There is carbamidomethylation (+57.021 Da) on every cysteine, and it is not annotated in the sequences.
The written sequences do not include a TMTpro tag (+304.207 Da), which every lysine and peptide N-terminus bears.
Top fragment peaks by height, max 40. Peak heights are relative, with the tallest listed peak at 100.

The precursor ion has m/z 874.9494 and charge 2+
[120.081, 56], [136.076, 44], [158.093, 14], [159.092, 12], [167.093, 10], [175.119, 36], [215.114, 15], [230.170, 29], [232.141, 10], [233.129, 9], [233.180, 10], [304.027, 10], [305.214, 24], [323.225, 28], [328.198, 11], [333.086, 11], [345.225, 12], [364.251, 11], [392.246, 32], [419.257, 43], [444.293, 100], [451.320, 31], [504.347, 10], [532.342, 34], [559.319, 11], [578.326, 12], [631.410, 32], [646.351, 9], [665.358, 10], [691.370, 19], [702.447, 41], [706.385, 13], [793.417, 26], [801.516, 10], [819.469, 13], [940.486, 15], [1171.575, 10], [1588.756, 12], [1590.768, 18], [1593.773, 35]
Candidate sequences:
* SWSQFYSDVLGR 99%
Formula: C74[13C]7H118N18[15N]2O23
Monoisotopic mass: 1747.8854 Da
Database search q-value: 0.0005
Protein: UDP-glucuronosyltransferase 2B1 (Ugt2b1, P09875)
Organism: Rattus norvegicus
Precursor neutral mass: 1747.884 Da
Residues whose order the peaks leave open: none
What each peak is: y1+ at 175.119 | y2+ at 232.141 | y3+ at 345.225 | y4+ at 444.293 | y5+ at 559.319 | y6+ at 646.351 | y10+ at 1171.575 | b1+ at 392.246 | b2+ at 578.326 | b3+ at 665.358 | b4+ at 793.417 | b5+ at 940.486 | y1-NH3+ at 158.093 | y2-NH3+ at 215.114 | y3-NH3+ at 328.198 | a1+ at 364.251 | immonium F at 120.081 | immonium Y at 136.076 | immonium W at 159.092 | cleaved tag at 305.214

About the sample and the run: organism=Rattus norvegicus. Recorded for this sample: strain: Wistar (RjHan:WI), male; material: liver; fraction: 1. Proteins were proteolysed with trypsin. Fragment spectra were generated by HCD and measured on Q Exactive HF.